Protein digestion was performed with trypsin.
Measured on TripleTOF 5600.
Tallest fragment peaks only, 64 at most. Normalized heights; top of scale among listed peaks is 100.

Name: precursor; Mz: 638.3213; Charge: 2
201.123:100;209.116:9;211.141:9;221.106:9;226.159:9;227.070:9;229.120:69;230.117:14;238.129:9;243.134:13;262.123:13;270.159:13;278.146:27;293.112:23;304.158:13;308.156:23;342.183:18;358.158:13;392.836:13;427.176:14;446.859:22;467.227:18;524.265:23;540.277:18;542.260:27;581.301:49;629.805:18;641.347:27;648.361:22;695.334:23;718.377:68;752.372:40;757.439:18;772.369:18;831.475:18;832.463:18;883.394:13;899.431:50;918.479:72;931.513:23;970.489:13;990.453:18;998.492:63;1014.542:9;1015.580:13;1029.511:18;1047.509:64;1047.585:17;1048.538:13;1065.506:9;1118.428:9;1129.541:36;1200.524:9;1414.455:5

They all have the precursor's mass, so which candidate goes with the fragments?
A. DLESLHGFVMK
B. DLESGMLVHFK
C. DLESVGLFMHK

Answer: A (DLESLHGFVMK). Matched b and y ions stand at 12 for A, 6 for B and 6 for C.

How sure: 99%
Peak annotations: 581.301 = y5, 718.377 = y6, 918.479 = y8, 1047.509 = y9, 524.265 = y9²⁺, 229.120 = b2, 358.158 = b3, 695.334 = b6, 752.372 = b7, 899.431 = b8, 998.492 = b9, 1129.541 = b10, 1029.511 = y9-H2O, 427.176 = b4-H2O, 201.123 = a2, 629.805 = precursor-NH3²⁺, 243.134 = LE internal, 467.227 = ESLH internal